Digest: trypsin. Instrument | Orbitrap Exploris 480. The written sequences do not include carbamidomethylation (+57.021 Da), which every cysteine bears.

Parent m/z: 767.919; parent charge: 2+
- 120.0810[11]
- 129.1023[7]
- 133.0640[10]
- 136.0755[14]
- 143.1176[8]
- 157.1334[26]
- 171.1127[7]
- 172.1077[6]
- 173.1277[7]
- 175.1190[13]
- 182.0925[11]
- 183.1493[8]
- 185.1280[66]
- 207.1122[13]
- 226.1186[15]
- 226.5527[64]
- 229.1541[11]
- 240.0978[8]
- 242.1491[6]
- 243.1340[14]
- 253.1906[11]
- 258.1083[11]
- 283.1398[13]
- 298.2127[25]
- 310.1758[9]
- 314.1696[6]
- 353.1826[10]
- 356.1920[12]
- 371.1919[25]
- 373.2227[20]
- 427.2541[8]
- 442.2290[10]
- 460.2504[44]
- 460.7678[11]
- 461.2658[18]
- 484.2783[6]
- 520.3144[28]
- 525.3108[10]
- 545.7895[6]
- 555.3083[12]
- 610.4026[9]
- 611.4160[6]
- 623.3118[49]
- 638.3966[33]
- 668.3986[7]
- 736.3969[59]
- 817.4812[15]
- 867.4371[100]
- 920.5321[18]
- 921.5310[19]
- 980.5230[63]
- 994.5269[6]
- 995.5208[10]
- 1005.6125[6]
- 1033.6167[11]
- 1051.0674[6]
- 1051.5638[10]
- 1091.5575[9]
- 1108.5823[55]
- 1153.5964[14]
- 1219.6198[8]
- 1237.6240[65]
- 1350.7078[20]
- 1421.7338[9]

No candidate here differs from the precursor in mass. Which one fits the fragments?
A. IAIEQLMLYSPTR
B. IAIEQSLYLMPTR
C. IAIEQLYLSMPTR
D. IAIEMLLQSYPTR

(A)
The number of matched b and y ions is 16 for A, 11 for B, 13 for C and 10 for D.

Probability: 0.99
Peaks accounted for:
- y7, 867.44
- b2, 185.13
- y10, 1237.62
- y8, 980.52
- y6, 736.40
- y9, 1108.58
- y5, 623.31
- y4, 460.25
- a2, 157.13
- int(IEQ), 371.19
- b3, 298.21
- y11, 1350.71
- y3, 373.22
- int(IE), 243.13
- Imm-Y, 136.08
- y1, 175.12
- b5, 555.31
- y3-NH3, 356.19
- int(EQ), 258.11
- int(IEQ-H2O), 353.18
- int(AIEQ), 442.23
- y9-NH3, 1091.56
- y12, 1421.73
- y10-H2O, 1219.62
- b4, 427.25
- int(EQ-H2O), 240.10
- b6, 668.40
- int(QL), 242.15
- y9-H2O²⁺, 545.79
- int(IEQL), 484.28
- int(AIE), 314.17
Apparently also in the isolation window: RVPTALPQGLLGYDPSLPLYK, 3+, precursor 766.77. Ions: y2 310.18, y4 520.31, b5 525.31, b6 638.40, y7 817.48, b9 920.53, b10 1033.62